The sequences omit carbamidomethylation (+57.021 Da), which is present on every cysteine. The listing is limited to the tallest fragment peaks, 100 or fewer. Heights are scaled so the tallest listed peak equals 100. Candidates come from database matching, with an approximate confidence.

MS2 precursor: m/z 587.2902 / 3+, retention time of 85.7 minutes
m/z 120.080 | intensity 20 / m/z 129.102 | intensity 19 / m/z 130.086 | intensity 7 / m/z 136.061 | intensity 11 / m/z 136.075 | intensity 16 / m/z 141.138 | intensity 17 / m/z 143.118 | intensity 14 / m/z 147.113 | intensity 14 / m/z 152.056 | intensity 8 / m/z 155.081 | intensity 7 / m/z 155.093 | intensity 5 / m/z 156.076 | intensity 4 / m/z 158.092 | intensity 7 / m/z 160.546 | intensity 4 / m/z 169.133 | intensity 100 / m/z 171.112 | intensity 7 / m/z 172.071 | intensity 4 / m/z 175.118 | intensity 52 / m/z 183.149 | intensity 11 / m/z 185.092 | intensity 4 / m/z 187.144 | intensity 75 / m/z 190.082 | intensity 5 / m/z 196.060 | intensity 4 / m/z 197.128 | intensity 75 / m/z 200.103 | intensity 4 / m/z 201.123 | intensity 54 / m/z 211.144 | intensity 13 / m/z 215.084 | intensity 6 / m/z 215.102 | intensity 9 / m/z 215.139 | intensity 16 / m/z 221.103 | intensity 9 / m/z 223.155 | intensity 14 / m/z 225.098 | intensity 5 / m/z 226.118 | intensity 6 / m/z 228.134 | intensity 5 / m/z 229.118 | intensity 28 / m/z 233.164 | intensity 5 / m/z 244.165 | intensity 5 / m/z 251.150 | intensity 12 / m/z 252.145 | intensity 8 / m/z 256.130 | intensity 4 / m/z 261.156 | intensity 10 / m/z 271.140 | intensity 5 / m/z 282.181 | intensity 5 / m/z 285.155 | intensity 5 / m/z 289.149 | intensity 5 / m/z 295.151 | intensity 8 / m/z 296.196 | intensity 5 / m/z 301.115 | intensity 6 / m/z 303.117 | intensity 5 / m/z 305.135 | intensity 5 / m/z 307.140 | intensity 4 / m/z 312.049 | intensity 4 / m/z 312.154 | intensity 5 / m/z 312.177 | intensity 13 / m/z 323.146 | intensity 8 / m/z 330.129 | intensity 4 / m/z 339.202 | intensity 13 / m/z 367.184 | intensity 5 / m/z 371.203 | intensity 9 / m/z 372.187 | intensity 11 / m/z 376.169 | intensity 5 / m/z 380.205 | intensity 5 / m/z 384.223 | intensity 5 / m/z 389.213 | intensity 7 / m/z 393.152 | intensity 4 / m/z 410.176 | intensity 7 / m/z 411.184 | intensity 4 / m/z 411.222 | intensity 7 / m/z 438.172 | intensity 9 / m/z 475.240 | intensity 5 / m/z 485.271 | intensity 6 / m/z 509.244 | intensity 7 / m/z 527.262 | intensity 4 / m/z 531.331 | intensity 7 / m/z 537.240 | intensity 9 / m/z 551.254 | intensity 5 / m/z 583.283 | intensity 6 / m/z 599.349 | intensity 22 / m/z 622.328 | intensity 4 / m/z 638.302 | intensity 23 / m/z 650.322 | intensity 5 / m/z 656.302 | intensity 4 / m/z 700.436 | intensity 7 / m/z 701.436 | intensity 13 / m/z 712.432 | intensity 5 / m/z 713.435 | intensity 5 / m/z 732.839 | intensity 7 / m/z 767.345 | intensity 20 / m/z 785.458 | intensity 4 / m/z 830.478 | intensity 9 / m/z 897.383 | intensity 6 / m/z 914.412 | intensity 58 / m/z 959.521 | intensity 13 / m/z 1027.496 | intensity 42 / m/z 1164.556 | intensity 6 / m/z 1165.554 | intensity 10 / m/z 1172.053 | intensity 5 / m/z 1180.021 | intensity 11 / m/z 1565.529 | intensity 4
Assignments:
169.133  a2
197.128  b2
914.412  y6
175.118  y1
1027.496  y7
638.302  y4
120.080  F immonium
767.345  y5
136.075  Y immonium
312.177  y2
438.172  int. DGQH
295.151  y2-17
323.146  int. GQH
411.222  b4
158.092  y1-17
732.839  y11^2
301.115  int. DGQ
897.383  y6-17
1164.556  y8
296.196  b3
367.184  b7^2
475.240  y3
527.262  int. HLFE
Possible identities:
- [Delta:H(2)C(2)]-VAVDGQHLFEYYHR (fairly high, 85%)
Modified residues: an acetaldehyde adduct on the N-terminus; Calculated monoisotopic mass: 1758.8478 Da; Explained intensity: 41%; Cleavages seen: 11 of 13; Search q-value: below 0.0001; Neutral mass: 1758.849 Da

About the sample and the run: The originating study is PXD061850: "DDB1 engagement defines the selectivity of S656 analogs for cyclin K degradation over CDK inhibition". Sample origin: Homo sapiens. Recorded for this sample: strain: OCI-AML5; material: cells. Digestion was done with trypsin. Setup: Q Exactive HF, HCD.